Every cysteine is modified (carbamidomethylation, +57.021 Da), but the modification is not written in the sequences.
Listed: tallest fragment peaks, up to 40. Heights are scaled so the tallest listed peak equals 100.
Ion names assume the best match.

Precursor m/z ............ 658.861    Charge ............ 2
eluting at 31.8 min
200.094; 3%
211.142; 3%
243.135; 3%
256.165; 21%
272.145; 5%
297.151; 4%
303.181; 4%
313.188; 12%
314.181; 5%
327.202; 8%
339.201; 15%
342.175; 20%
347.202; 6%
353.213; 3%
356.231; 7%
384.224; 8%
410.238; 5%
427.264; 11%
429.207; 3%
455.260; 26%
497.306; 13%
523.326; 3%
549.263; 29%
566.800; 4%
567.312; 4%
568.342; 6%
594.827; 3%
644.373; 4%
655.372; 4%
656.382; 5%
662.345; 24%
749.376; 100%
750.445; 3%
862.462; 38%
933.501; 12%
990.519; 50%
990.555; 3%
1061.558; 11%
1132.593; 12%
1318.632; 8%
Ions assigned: b3 at 256.17, AGAI internal at 313.19, b4 at 327.20, y3 at 347.20, a5 at 356.23, b5 at 384.22, a6 at 427.26, b6 at 455.26, y5 at 549.26, y12++ at 566.80, b7 at 568.34, b8 at 655.37, y6 at 662.35, y7 at 749.38, b9-H2O at 750.45, y8 at 862.46, y9 at 933.50, y10 at 990.52, y11 at 1061.56, y12 at 1132.59
Leading candidate: LAAAGAISLSDTAR, probability 99%
Modifications: none | Calculated monoisotopic mass: 1315.7096 Da | Matched intensity: 77% | Cleavages seen: 9 of 13 | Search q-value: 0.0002 | Source protein: Malonyl CoA-acyl carrier protein transacylase (CCNA_01746, A0A0H3C853) | Location: 101-114 | Species: Caulobacter vibrioides | Order not fixed by the main ion series: L1-A2, S10-D11, T12-R14

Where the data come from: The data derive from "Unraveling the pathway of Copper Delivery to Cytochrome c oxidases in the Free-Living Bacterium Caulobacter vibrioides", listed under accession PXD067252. The origin of the sample is Caulobacter vibrioides NA1000. Experimental condition: strain: NA1000; material: whole cells. Protease for the digest: trypsin. The spectra were recorded on timsTOF Pro.